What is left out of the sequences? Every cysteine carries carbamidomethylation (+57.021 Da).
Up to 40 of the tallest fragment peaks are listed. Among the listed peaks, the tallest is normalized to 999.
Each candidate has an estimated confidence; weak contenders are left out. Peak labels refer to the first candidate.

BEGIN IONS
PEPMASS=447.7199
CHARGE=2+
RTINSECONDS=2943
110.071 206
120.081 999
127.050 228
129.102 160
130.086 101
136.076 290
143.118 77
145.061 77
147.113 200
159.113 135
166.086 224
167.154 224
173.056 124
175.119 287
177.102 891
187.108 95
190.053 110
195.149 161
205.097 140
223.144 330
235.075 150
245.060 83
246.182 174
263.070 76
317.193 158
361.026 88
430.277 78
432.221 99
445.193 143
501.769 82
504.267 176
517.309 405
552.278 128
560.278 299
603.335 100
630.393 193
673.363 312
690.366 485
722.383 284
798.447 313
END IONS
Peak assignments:
166.086	y1 +F
552.278	y4 +RET
722.383	y6 +GL
173.056	b2 +GD
145.061	a2
120.081	immonium F
Leading candidate: GDGLRETF, 40%
Observed mass: 893.425 Da

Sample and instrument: The sample under study is from Dehalobacter restrictus. Proteolysis: trypsin. Acquisition details: instrument Orbitrap Exploris 480, fragmentation HCD.